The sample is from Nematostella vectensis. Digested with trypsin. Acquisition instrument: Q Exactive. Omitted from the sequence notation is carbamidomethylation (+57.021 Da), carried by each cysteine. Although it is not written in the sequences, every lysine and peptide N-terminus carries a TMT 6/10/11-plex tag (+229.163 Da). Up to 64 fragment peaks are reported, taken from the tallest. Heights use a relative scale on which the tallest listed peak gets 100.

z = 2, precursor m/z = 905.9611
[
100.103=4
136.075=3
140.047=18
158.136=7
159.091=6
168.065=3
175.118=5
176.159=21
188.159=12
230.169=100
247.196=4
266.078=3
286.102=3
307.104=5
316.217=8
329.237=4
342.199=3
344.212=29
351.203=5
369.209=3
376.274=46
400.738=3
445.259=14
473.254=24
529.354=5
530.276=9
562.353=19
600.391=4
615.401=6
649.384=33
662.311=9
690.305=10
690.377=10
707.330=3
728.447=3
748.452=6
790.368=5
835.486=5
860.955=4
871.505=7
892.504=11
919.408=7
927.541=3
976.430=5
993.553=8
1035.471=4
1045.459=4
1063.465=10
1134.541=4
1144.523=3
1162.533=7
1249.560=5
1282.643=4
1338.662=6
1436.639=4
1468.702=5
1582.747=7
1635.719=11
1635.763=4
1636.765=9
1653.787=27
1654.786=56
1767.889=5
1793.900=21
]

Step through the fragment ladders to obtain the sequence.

The precursor ion at m/z 905.9611 carries charge 2+, so its neutral mass is 1809.908 Da.

y series read C-terminus first; origin at water plus a proton (19.018):
y1 376.274: +357.256 = K(+229.16)
y2 562.353: +186.079 = W
y3 649.384: +87.031 = S
y4 748.452: +99.068 = V
y5 835.486: +87.034 = S
y6 892.504: +57.018 = G
y7 993.553: +101.049 = T
y? 1338.662: +345.109 = a gap (residues unknown)
Delta (MH+ - last y): 472.25 = tentatively D + Q, or E + N, or G + W, after taking off the terminal +229.16, order unknown

In the b series, reading runs from the N-terminus and begins at a proton (1.007):
b1 344.212: +343.205 = N with the terminal +229.16
b2 473.254: +129.042 = E
b3 530.276: +57.022 = G
b4 690.305: +160.029 = C(+57.02)
b6 919.408: +229.103 = tentatively Q + T, order unknown
b7 976.430: +57.022 = G
b8 1063.465: +87.035 = S
b9 1162.533: +99.068 = V
b10 1249.560: +87.027 = S
From the final b ion to the whole peptide (MH+ minus water): 543.34 = tentatively K(+229.16) + W, order unknown

Joining the ladders at b 690.305 and y 993.553: 128.06 = Q

Result: NEGCQTGSVSWK, 1809.909 Da (calculated).

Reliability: 99%
Peak identities: imm W 159.091; tag ion 230.169; a1+ 316.217; b1+ 344.212; y1+ 376.274; a2+ 445.259; b2+ 473.254; b3+ 530.276; y2+ 562.353; y3+ 649.384; a4+ 662.311; b4+ 690.305; y4+ 748.452; y5+ 835.486; y6+ 892.504; b6+ 919.408; b7+ 976.430; y7+ 993.553; a8+ 1035.471; b8-H2O+ 1045.459; b8+ 1063.465; a9+ 1134.541; b9-H2O+ 1144.523; b9+ 1162.533; b10+ 1249.560; y10+ 1338.662